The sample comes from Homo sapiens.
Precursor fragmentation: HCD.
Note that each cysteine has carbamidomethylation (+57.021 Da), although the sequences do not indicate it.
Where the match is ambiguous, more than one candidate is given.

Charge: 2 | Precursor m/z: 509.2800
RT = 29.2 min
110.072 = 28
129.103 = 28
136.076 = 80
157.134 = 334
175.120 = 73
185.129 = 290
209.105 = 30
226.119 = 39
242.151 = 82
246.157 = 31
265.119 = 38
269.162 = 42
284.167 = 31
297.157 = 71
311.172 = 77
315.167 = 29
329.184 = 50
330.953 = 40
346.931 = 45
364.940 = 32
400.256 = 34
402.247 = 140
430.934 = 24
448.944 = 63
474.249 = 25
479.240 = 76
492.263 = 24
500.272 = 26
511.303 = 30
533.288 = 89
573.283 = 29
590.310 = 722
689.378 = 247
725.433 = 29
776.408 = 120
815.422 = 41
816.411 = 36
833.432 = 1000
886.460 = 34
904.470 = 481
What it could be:
  IAGSVGMGVAR: 99%
Mods: none; Formula: C42H76N14O13S; Theoretical neutral mass: 1016.5437 Da; Precursor mass error: +1.7 ppm; Share of listed intensity explained: 83%; Backbone bonds with an ion: 9 of 10; Organism: Homo sapiens; Observed mass: 1016.545 Da; Stretches of unproven order: G8-V9
Peaks accounted for:
157.134: a2
175.120: y1
185.129: b2
242.151: b3
246.157: y2
311.172: b4-H2O
315.167: int AGSV
329.184: b4
402.247: y4
500.272: parent-H2O++
533.288: y5
573.283: y6-NH3
590.310: y6
689.378: y7
776.408: y8
815.422: y9-H2O
816.411: y9-NH3
833.432: y9
886.460: y10-H2O
904.470: y10